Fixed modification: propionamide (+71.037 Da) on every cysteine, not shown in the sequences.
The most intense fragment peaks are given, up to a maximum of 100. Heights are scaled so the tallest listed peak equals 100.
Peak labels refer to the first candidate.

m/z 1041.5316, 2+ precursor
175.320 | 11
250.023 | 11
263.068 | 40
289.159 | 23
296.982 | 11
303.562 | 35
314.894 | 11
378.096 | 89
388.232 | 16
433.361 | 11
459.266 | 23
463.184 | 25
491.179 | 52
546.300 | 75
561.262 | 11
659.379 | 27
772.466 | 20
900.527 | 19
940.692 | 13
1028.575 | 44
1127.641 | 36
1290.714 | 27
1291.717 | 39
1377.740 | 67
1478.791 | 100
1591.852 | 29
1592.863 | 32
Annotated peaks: y2 = 289.159, y3 = 388.232, y4 = 459.266, y5 = 546.300, y6 = 659.379, y7 = 772.466, y8 = 900.527, y9 = 1028.575, y10 = 1127.641, y11 = 1290.714, y12 = 1377.740, y13 = 1478.791, y14 = 1591.852, b2 = 263.068, b3 = 378.096, b4 = 491.179, a4 = 463.184, y11 iso1 = 1291.717, y14 iso1 = 1592.863
Possible identities:
1) M[Oxidation]DDLLTSYVQQLISAVNR: confident
Molecular formula: C89H148N24O31S
Calculated monoisotopic mass: 2081.0463 Da
Error: +1.1 ppm
Intensity explained: 87%
Bonds covered: 15 of 17
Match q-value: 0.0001
From protein: Unconventional myosin-VIIb (MYO7B, F1MLR9)
Position in protein: 2111-2128
Residues the ladder does not order: M1-D2, N17-R18

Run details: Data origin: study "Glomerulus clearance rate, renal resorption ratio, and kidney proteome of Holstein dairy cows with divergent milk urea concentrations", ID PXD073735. The origin of the sample is Bos taurus. Experimental condition: strain: German Holstein; material: kidney cortex and medulla; medium: total mixed ration, 15% crude protein. Digestion: trypsin. What were the spectra measured on? Q Exactive HF.